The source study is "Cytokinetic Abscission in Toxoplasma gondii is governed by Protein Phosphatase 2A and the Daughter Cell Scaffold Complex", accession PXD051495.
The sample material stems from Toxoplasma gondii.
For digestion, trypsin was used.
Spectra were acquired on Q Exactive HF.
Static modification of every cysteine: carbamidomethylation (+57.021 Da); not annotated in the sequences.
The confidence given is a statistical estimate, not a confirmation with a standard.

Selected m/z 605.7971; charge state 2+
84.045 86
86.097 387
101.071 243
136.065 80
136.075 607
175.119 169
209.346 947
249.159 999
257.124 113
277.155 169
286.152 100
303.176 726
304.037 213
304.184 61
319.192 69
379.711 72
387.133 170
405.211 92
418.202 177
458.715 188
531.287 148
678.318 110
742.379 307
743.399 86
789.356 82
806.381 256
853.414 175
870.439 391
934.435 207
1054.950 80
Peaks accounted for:
* 175.12 = y1
* 303.18 = y2
* 418.20 = y3
* 531.29 = y4
* 678.32 = y5
* 806.38 = y6
* 934.44 = y7
* 277.16 = b2
* 405.21 = b3
* 286.15 = y2-NH3
* 742.38 = y6-CH4SO
* 789.36 = y6-NH3
* 870.44 = y7-CH4SO
* 458.72 = y7-H2O 2+
* 249.16 = a2
* 257.12 = internal QQ
* 84.05 = immonium Q-NH3
* 86.10 = immonium L/I
* 101.07 = immonium Q
* 136.08 = immonium Y
Sequence: YIQQM(ox)LDQR (prob. 0.99)
Mods: oxidation on M5
Chemical formula: C51H83N15O17S
Error: -1.3 ppm
Intensity explained: 74%
Source protein: Micronemal protein 1 (MIC1, O00834)
Protein's organism: Toxoplasma gondii
Neutral mass: 1209.580 Da
Residues the ladder does not order: Y1-I2